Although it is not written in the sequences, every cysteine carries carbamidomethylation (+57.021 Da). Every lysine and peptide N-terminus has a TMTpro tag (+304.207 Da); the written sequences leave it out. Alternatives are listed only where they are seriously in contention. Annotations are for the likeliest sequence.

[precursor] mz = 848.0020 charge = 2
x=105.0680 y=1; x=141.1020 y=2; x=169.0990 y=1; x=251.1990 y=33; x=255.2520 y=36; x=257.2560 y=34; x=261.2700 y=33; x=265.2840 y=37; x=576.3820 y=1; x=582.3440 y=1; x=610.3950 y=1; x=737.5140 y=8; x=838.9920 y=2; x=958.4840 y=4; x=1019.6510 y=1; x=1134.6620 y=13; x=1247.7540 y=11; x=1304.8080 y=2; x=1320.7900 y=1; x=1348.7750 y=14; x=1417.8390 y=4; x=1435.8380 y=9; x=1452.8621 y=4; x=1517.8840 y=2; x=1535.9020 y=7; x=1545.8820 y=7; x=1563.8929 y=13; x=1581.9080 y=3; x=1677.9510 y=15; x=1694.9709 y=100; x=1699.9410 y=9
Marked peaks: 958.4840: y9, 737.5140: b1, 1019.6510: b4, 1134.6620: b5, 1247.7540: b6, 1435.8380: b8, 1563.8929: b9, 1417.8390: b8-H2O, 1545.8820: b9-H2O, 1535.9020: a9, 838.9920: parent-H2O(2+)
Peptide matches:
1. KPANDITSQL, 0.99
Modifications: only the fixed ones
Chemical formula: C62[13C]14H129N15[15N]4O23
Precursor error: +2.0 ppm
Cleavages seen: 6 of 9
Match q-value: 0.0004
Cleavage: one end was not made by the enzyme
Residues whose order the peaks leave open: P2-N4, T7-S8

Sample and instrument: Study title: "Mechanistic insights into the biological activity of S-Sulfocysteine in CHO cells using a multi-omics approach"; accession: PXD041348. Origin (species): Cricetulus griseus. The sample: run type: fraction series; strain: CHO-K1 GS; material: cells; extract: tryptic peptides, high pH reversed-phase fraction; fraction: fraction 3. Proteolytic enzyme: trypsin. Which instrument? timsTOF Pro.